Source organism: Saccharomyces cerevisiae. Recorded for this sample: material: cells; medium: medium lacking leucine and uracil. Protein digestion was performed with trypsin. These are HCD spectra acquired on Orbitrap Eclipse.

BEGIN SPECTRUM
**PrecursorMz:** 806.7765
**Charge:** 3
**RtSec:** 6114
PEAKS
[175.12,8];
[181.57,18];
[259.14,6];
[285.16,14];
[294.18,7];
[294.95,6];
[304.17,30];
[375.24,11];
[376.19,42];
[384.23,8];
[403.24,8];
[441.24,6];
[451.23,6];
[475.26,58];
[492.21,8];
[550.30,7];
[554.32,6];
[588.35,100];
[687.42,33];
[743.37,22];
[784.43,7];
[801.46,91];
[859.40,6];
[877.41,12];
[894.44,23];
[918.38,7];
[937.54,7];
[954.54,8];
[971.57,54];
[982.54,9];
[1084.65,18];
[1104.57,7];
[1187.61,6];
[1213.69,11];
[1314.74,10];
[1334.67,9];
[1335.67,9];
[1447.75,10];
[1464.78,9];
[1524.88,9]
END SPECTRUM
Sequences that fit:
1. VGFVFTNEPLTEIK[Acetyl]NVIVSNR	near certain, 99%
Modified residues: acetylation on K14
Precursor error: +5.0 ppm
Matched intensity: 87%
Bond coverage: 14 of 20
Neutral mass: 2417.308 Da
Termini: one end was not made by the enzyme
Residues whose order the peaks leave open: V1-F3, T6-E8, P9-L10, S19-N20
Explained peaks:
m/z 175.12: y1
m/z 285.16: internal K[Acetyl]N
m/z 304.17: b3
m/z 375.24: a4
m/z 376.19: y3
m/z 384.23: internal K[Acetyl]NV
m/z 403.24: b4
m/z 441.24: internal EPLT
m/z 451.23: internal GFVF
m/z 475.26: y4
m/z 492.21: internal FTNE
m/z 550.30: b5
m/z 554.32: internal PLTEI
m/z 588.35: y5
m/z 687.42: y6
m/z 784.43: y7-17
m/z 801.46: y7
m/z 877.41: b8-17
m/z 894.44: b8
m/z 954.54: y8-17
m/z 971.57: y8
m/z 1084.65: y9
m/z 1104.57: b10
m/z 1187.61: b11-18
m/z 1213.69: y10
m/z 1314.74: y11
m/z 1334.67: b12
m/z 1335.67: b12 isotope
m/z 1447.75: b13
m/z 1524.88: y13